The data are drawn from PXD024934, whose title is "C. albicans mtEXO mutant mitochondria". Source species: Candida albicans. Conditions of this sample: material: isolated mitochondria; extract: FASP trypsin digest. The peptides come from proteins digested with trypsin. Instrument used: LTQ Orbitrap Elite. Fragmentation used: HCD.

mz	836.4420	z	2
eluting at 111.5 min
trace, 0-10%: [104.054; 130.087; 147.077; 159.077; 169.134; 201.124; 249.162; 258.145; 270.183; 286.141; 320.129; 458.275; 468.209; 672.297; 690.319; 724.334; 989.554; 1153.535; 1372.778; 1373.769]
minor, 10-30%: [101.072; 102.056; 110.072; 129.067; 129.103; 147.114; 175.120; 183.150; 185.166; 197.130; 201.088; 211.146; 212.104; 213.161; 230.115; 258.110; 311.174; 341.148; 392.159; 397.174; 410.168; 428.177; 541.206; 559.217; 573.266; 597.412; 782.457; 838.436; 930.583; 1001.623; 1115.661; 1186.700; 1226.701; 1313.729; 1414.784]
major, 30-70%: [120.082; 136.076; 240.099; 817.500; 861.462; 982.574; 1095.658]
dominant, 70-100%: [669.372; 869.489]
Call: EQTSMLISIPNPVSR (confidence 0.99)
Modified residues: none; Formula: C71H122N20O24S; Monoisotopic mass: 1670.8662 Da; Mass error: +2.0 ppm; Intensity explained: 54%; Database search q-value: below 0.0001; From protein: Type 2C protein phosphatase (PTC5, Q5A388); Residues: 522-536; Taxon: Candida albicans; Measured neutral mass: 1670.869 Da; Stretches of unproven order: E1-Q2, P10-N11, P12-S14
Peaks accounted for: 175.120 y1 +R, 458.275 y4 +PVS, 669.372 y6 +PN, 782.457 y7 +I, 869.489 y8 +S, 982.574 y9 +I, 1095.658 y10 +L, 1226.701 y11 +M, 1313.729 y12 +S, 1414.784 y13 +T, 258.110 b2 +EQ, 690.319 b6, 240.099 b2-H2O, 341.148 b3-H2O, 428.177 b4-H2O, 559.217 b5-H2O, 102.056 a1, 230.115 a2, 169.134 internal-PV-CO, 183.150 internal-IP-CO, 197.130 internal-PV, 201.124 internal-IS, 211.146 internal-IP, 212.104 internal-PN, 311.174 internal-NPV, 320.129 internal-TSM, 101.072 immonium Q, 104.054 immonium M
Another precursor seems to contribute: EAVDAANAIGYPLIVR, 2+, precursor 836.46. Ions: 201.088 b2, 597.412 y5, 817.500 y7, 930.583 y8, 1001.623 y9, 1115.661 y10, 1186.700 y11